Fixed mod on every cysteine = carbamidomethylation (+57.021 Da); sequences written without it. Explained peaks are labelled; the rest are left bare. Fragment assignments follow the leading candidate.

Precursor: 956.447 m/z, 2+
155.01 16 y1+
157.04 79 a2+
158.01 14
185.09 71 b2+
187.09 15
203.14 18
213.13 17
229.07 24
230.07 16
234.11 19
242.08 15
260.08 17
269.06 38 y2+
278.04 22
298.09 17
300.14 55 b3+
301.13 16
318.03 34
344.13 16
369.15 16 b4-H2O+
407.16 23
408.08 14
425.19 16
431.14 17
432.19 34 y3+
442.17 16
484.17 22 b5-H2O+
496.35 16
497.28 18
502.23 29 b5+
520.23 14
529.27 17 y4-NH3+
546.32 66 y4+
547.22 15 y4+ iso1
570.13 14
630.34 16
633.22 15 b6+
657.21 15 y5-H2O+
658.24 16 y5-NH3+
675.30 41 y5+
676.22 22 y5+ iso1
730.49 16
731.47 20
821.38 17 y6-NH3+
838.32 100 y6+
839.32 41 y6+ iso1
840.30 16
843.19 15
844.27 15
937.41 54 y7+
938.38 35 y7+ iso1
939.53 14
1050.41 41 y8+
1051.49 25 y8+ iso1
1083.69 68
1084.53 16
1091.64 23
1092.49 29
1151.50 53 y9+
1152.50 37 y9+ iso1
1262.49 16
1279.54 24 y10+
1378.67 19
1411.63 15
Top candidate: ALDSDMQTLVYENYNK(+8.01)
Assignment confidence: 99%
Competing matches: -
Bonds covered: 13 of 15
Protein: Vacuolar protein sorting-associated protein 51 homolog (VPS51, Q9UID3)
Species: Homo sapiens
Order taken from the database: A1-L2, S4-D5

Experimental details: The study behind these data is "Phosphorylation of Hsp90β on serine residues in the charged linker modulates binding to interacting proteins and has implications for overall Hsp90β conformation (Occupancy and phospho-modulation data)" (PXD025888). This one is from Homo sapiens. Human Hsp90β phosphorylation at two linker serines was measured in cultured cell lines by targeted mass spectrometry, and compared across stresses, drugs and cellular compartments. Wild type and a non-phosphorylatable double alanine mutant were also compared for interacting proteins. Measured on Orbitrap Fusion. Fragment tolerance: 0.5 m/z.